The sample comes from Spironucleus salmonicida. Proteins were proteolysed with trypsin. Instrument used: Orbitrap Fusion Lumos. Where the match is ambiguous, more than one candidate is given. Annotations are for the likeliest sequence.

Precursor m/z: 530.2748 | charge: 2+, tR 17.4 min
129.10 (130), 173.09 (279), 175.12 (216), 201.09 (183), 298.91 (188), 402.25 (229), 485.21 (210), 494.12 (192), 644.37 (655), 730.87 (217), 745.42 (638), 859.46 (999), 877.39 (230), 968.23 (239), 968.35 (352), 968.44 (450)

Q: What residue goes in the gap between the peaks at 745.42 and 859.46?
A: The spacing of 114.04 matches asparagine (N), whose residue mass is 114.04.

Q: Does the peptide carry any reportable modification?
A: None.

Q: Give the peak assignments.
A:
y1 +R: 175.12
y3 +QV: 402.25
y5 +LE: 644.37
y6 +T: 745.42
y7 +N: 859.46
b2 +AE: 201.09
a2: 173.09

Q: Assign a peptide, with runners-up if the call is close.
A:
1) AENTLEQVR, secure, 99%

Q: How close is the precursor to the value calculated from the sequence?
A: Taking 530.2751 as the calculated m/z, the error equals -0.6 ppm.

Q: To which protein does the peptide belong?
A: NAD-dependent deacytelase Sir2 (SS50377_12665, V6M1S7), residues 278 to 286.

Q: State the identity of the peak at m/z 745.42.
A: The ion observed at m/z 745.42 is y6. It represents the last 6 residues (TLEQVR), charge 1+.

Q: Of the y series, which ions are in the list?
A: y1, y3, y5, y6 and y7.